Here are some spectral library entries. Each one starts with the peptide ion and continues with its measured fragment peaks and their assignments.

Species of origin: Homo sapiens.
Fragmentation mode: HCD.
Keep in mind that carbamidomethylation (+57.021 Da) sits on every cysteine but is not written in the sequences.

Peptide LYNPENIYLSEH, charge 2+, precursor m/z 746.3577
110.0715 11 "Imm-H" / 136.0755 66 "Imm-Y" / 156.0766 34 "y1" / 183.0763 7 /
195.0766 3 / 199.1074 3 "internal-PE-CO" / 200.1028 3 / 212.1027 7 "internal-NP" /
219.1003 11 / 227.1019 8 "internal-PE" / 229.0931 3 / 249.1590 100 "a2" /
253.1176 7 / 267.1086 3 "y2-H2O" / 277.1543 66 "b2" / 278.1128 24 "internal-YN" /
285.1188 7 "y2" / 294.9506 2 / 341.1448 17 "internal-NPE" / 368.1555 12 /
372.1503 34 "y3" / 376.1497 10 / 382.1646 3 / 391.1971 27 "b3" /
426.2336 7 / 438.1586 3 / 447.2216 8 / 454.2257 12 "internal-PENI" /
471.2126 14 / 475.2188 9 / 485.2341 22 "y4" / 503.2245 6 /
551.2616 35 "y9^2" / 568.2701 9 / 591.2618 8 / 599.2769 3 "b5-H2O" /
600.2707 10 "b5-NH3" / 608.2869 11 "y10^2" / 617.2924 8 "b5" / 632.3257 3 /
648.2975 37 "y5" / 652.2908 2 / 660.3897 6 / 660.8894 6 /
675.3302 3 / 713.3417 3 / 730.3727 6 "internal-PENIYL" / 731.3423 3 "b6" /
761.3798 8 "y6" / 824.3814 3 / 844.4128 7 "b7" / 861.4135 8 /
875.4271 18 "y7" / 925.4217 3 / 928.4311 3 / 929.4406 3 /
946.4449 6 / 974.4886 6 / 987.4551 3 / 1004.4665 9 "y8" /
1083.5239 6 / 1101.5203 70 "y9" / 1215.5681 16 "y10" / 1389.5823 6
Match confidence: 0.99

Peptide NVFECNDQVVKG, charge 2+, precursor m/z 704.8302
101.0713 11 "Imm-Q" / 102.0552 4 "Imm-E" / 110.0716 4 / 115.0864 3 /
120.0808 34 "Imm-F" / 127.0499 3 / 127.0863 10 / 129.1023 28 /
130.0858 2 / 133.0427 8 "Imm-C(cam)" / 136.0755 7 / 141.1023 12 /
143.1181 15 / 147.1124 10 / 155.0819 7 / 159.0767 4 /
169.0972 21 / 171.1128 11 / 172.1075 3 / 175.1185 4 /
182.0924 4 / 186.1236 100 "a2" / 187.1083 4 "y2-NH3" / 195.0762 3 /
200.1024 8 / 204.1339 21 "y2" / 207.1124 3 / 212.1023 3 /
214.1186 30 "b2" / 226.1162 3 / 230.1133 3 / 242.1490 4 /
244.1650 17 / 249.1228 8 "internal-FE-CO" / 254.1125 10 / 271.1394 7 /
277.1179 7 "internal-FE" / 297.1551 3 / 303.2030 9 "y3" / 350.6552 8 /
361.1860 7 "b3" / 394.1704 3 / 402.2693 3 "y4" / 518.1696 3 /
645.3455 2 "y6" / 698.3516 3 / 732.3909 9 / 734.3994 3 /
759.3929 3 "y7" / 805.4087 3 / 806.3967 3 / 841.4387 3 /
872.4430 3 / 884.9180 3 / 900.4460 9 / 919.4316 15 "y8" /
936.4709 8 / 971.4830 8 / 1048.4656 13 "y9" / 1096.5239 4 /
1166.5710 3 / 1167.5977 4 / 1195.5421 24 "y10" / 1196.5381 25 "y10 M+1"
Match confidence: 0.99

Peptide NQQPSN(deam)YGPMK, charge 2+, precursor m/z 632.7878
101.0715 27 "Imm-Q" / 102.0555 6 / 110.0717 73 / 115.0507 9 /
115.0871 8 / 116.0710 6 / 117.0662 3 / 120.0811 9 /
129.0662 8 / 129.1025 21 "y1-H2O" / 130.0654 3 / 130.0865 5 "y1-NH3" /
132.0770 43 / 136.0759 19 "Imm-Y" / 145.0608 6 / 147.1129 10 "y1" /
155.0816 3 "internal-GP" / 156.0771 5 / 157.0973 3 "internal-PS-CO" / 159.0918 3 /
167.0929 3 / 175.1192 4 / 183.1130 3 / 184.0717 6 /
185.0923 4 "internal-PS" / 195.0879 6 / 198.0877 5 / 199.0715 3 /
205.2031 14 / 209.0560 11 / 209.0924 3 / 215.1142 3 "a2" /
216.0980 3 / 225.0983 12 "b2-H2O" / 226.0823 42 "b2-NH3" / 239.1138 4 /
240.0981 4 / 243.1089 54 "b2" / 257.1245 3 "internal-QQ" / 260.1355 11 /
267.1089 6 / 295.1036 6 / 320.0876 4 / 336.1302 7 /
337.1145 16 / 348.1668 4 / 353.1569 4 "b3-H2O" / 354.1404 9 "b3-NH3" /
371.1673 19 "b3" / 375.2060 16 "y3" / 432.2274 32 "y4" / 447.7051 6 "y8^2" /
502.7296 7 "y9-H2O^2" / 595.2913 53 "y5" / 710.3183 22 "y6" / 748.2968 4 /
766.3060 5 / 797.3503 15 "y7" / 876.3926 8 "y8-H2O" / 894.4036 100 "y8" /
1004.4501 7 "y9-H2O" / 1005.4350 20 "y9-NH3" / 1032.4469 4 / 1160.5055 4
Match confidence: 0.99